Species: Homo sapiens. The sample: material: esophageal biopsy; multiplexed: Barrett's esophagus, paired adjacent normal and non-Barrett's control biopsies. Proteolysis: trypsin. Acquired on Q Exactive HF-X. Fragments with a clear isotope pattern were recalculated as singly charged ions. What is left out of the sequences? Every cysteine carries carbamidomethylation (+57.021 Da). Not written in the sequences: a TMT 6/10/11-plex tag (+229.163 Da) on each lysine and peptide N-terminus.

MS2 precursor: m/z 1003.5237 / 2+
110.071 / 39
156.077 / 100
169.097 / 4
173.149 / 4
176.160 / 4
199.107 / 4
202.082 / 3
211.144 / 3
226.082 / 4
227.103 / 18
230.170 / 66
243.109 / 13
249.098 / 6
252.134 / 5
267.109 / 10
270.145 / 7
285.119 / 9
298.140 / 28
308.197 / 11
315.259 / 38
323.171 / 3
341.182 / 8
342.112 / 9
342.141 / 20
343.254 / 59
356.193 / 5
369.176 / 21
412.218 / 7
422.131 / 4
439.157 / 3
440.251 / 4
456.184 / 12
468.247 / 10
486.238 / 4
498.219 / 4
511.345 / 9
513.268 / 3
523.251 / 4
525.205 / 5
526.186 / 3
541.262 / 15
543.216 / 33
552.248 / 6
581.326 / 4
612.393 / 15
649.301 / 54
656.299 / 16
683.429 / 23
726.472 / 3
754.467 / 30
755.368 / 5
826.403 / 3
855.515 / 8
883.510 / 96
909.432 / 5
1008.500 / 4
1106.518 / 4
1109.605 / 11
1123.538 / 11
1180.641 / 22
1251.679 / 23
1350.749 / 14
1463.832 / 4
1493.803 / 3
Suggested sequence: LPATAAEPEAAVISNGEH (confident, 99%)
PTMs: only the fixed ones; Bonds covered: 15 of 17; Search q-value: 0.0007; Species: Homo sapiens; Neutral mass: 2005.033 Da; Stretches of unproven order: P2-A3, P8-E9
Ion assignments:
| m/z | ion |
|---|---|
| 110.071 | immonium H |
| 156.077 | y1 |
| 169.097 | internal PA |
| 199.107 | internal EP-CO |
| 202.082 | internal SN |
| 227.103 | internal EP |
| 230.170 | intact tag |
| 252.134 | internal PAT-H2O |
| 267.109 | y2-H2O |
| 270.145 | internal PAT |
| 285.119 | y2 |
| 298.140 | internal AEP |
| 315.259 | a1 |
| 341.182 | internal PATA |
| 342.141 | y3 |
| 343.254 | b1 |
| 369.176 | internal AAEP |
| 412.218 | internal PATAA |
| 439.157 | y4-NH3 |
| 456.184 | y4 |
| 468.247 | internal PEAAV |
| 511.345 | b3 |
| 525.205 | y5-H2O |
| 526.186 | y5-NH3 |
| 541.262 | internal PATAAE |
| 543.216 | y5 |
| 581.326 | internal PEAAVI |
| 612.393 | b4 |
| 656.299 | y6 |
| 683.429 | b5 |
| 726.472 | a6 |
| 754.467 | b6 |
| 755.368 | y7 |
| 826.403 | y8 |
| 855.515 | a7 |
| 883.510 | b7 |
| 1106.518 | y11-NH3 |
| 1109.605 | b9 |
| 1123.538 | y11 |
| 1180.641 | b10 |
| 1251.679 | b11 |
| 1350.749 | b12 |
| 1463.832 | b13 |